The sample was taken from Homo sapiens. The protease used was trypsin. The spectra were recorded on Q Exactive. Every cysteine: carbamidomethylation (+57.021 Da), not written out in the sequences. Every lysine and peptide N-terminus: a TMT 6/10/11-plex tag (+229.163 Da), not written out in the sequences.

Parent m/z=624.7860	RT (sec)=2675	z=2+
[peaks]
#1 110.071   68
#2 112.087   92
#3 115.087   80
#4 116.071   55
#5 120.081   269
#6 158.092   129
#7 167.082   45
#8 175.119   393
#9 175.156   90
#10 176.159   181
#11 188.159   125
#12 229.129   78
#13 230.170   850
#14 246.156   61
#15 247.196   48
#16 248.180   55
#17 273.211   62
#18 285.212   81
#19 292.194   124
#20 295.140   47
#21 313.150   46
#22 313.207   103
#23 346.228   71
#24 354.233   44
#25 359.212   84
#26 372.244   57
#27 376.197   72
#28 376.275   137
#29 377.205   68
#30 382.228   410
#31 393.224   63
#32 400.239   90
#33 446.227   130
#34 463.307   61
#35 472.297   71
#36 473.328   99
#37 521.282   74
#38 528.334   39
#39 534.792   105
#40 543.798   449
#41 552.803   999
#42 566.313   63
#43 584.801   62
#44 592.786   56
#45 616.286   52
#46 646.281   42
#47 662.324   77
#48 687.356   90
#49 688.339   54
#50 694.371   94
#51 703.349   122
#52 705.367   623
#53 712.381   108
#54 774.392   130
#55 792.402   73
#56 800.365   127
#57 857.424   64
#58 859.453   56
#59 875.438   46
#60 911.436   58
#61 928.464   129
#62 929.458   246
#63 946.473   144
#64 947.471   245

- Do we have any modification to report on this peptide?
  The answer is yes: oxidation on M1 and phosphorylation on S2.

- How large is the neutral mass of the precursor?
  The m/z less the proton mass (1.00728), all multiplied by 2, is 1247.557 Da.

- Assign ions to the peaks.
  175.119 [y1], 246.156 [y2], 393.224 [y3], 521.282 [y4], 705.367 [y6], 377.205 [b1], 158.092 [y1-17], 229.129 [y2-17], 376.197 [y3-17], 687.356 [y6-18], 688.339 [y6-17], 774.392 [y7-98], 446.227 [b2-98], 592.786 [parent-64^2], 295.140 [int(PSQ-18)], 313.150 [int(PSQ)], 112.087 [R-17 immonium], 120.081 [F immonium], 230.170 [cleaved tag]

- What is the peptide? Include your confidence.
  M(ox)S(ph)PSQFAR [99%]

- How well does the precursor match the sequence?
  The error is +0.1 ppm relative to the theoretical m/z of 624.7859.

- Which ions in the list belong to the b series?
  b1.

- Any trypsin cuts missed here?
  None were missed.